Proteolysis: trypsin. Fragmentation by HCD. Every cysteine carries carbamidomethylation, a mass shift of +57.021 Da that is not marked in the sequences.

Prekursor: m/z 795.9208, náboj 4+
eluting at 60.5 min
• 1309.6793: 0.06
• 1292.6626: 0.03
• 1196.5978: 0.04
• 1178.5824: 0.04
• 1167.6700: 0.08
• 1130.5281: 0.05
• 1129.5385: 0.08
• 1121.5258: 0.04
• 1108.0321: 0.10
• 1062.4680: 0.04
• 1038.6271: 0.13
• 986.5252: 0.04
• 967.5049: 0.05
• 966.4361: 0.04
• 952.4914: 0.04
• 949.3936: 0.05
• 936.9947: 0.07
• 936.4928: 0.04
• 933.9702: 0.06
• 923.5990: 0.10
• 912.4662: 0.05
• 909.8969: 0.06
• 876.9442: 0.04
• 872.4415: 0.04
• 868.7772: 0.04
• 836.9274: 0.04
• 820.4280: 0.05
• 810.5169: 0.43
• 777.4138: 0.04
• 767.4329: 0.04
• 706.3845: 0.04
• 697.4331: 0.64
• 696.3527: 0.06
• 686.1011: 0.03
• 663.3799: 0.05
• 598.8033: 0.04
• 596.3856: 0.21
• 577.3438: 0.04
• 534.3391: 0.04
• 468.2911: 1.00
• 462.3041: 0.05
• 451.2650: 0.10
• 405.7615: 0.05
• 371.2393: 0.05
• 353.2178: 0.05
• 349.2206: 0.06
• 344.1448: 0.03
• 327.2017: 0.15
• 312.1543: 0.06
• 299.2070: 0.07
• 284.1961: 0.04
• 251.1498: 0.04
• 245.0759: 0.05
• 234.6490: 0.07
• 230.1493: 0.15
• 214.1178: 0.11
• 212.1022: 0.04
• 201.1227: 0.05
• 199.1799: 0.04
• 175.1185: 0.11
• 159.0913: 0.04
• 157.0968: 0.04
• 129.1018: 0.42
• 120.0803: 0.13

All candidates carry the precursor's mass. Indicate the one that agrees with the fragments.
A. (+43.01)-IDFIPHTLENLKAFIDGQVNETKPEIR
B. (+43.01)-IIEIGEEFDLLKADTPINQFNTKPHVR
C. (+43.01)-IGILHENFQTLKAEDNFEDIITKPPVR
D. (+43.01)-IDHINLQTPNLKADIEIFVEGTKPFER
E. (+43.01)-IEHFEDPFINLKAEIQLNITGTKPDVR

C, that is, (+43.01)-IGILHENFQTLKAEDNFEDIITKPPVR.

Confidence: confident
Peak annotations: 468.2911 [y_4] | 697.4331 [y_6] | 810.5169 [y_7] | 129.1018 [a_1] | 596.3856 [y_5] | 230.1493 [TK internal] | 327.2017 [b_3] | 1038.6271 [y_9] | 120.0803 [Imm-F] | 214.1178 [b_2] | 175.1185 [y_1] | 451.2650 [y_4-17] | 923.5990 [y_8] | 1129.5385 [b_19^2] | 1167.6700 [y_10] | 299.2070 [a_3] | 234.6490 [y_4^2] | 936.9947 [y_16^2 isotope] | 933.9702 [b_16^2] | 1309.6793 [b_11] | 349.2206 [y_6^2] | 462.3041 [y_8^2] | 371.2393 [y_3] | 245.0759 [ED internal] | 820.4280 [b_7] | 405.7615 [y_7^2] | 967.5049 [b_8] | 284.1961 [GIL internal] | 706.3845 [b_6] | 876.9442 [b_15^2] | 868.7772 [y_22^3] | 836.9274 [y_14^2] | 157.0968 [b_1] | 1196.5978 [b_10] | 577.3438 [b_5] | 872.4415 [y_15^2] | 251.1498 [LH internal] | 936.4928 [y_16^2] | 598.8033 [b_10^2] | 1178.5824 [b_10-18] | 1292.6626 [b_11-17]